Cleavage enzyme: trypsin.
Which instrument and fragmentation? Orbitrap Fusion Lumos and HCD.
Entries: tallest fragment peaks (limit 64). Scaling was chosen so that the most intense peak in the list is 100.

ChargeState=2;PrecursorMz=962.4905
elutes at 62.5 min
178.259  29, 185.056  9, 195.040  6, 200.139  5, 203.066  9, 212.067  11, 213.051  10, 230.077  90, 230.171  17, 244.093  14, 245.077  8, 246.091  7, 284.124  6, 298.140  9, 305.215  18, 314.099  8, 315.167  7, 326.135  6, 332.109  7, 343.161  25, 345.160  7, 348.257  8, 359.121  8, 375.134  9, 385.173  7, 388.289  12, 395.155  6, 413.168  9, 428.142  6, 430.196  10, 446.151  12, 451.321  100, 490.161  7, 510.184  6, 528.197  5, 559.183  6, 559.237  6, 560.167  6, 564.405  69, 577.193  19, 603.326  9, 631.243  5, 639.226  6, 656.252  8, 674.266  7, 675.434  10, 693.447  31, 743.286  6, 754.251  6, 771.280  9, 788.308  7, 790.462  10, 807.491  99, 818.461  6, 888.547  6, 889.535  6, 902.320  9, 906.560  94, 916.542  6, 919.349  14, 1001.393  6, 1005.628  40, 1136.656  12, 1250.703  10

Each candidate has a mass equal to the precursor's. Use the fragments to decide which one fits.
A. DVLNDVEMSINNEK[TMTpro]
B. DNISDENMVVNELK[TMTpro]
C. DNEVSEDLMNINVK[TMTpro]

It's B: DNISDENMVVNELK[TMTpro].

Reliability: 0.99
Peak identities: [(185.056, "internal-SD-H2O"), (203.066, "internal-SD"), (212.067, "b2-H2O"), (213.051, "b2-NH3"), (230.077, "b2"), (244.093, "internal-EN"), (245.077, "internal-DE"), (246.091, "internal-NM"), (305.215, "cleaved tag"), (314.099, "internal-SDE-H2O"), (315.167, "a3"), (326.135, "b3-NH3"), (332.109, "internal-SDE"), (343.161, "b3"), (345.160, "internal-NMV"), (359.121, "internal-DEN"), (375.134, "internal-ENM"), (413.168, "b4-NH3"), (430.196, "b4"), (446.151, "internal-SDEN"), (451.321, "y1"), (490.161, "internal-DENM"), (528.197, "b5-NH3"), (564.405, "y2"), (656.252, "b6-H2O"), (674.266, "b6"), (675.434, "y3-H2O"), (693.447, "y3"), (771.280, "b7-NH3"), (788.308, "b7"), (790.462, "y4-NH3"), (807.491, "y4"), (888.547, "y5-H2O"), (889.535, "y5-NH3"), (902.320, "b8-NH3"), (906.560, "y5"), (919.349, "b8"), (1001.393, "b9-NH3"), (1005.628, "y6"), (1250.703, "y8")]